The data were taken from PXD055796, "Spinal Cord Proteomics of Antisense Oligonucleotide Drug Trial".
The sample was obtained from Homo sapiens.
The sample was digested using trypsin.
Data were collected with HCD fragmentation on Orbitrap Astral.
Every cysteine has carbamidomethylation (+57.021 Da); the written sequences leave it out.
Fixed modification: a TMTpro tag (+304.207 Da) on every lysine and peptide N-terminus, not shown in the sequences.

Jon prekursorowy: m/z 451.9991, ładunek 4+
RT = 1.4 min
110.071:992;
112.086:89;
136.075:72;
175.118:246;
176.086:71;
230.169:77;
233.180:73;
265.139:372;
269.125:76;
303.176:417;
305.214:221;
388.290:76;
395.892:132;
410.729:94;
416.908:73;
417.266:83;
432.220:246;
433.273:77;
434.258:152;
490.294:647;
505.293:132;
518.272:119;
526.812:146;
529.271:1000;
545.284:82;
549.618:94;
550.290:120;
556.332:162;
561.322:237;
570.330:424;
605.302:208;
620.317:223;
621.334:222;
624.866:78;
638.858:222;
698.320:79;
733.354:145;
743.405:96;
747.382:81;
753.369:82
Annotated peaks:
m/z 110.071: immonium H
m/z 112.086: immonium R-NH3
m/z 175.118: y1
m/z 265.139: y4^2
m/z 303.176: y2
m/z 305.214: whole tag
m/z 395.892: y7^3
m/z 432.220: y3
m/z 434.258: b1
m/z 505.293: b2
m/z 526.812: b4^2
m/z 529.271: y4
m/z 561.322: b5-H2O^2
m/z 570.330: b5^2
m/z 620.317: b3
m/z 638.858: b6^2
m/z 753.369: y6
Possible sequences:
1. EADKSHPEQR - 99%
Theoretical neutral mass: 1803.9725 Da | Precursor mass error: -2.9 ppm | Share of listed intensity explained: 65% | Protein's organism: Homo sapiens | Order not shown by the fragments: none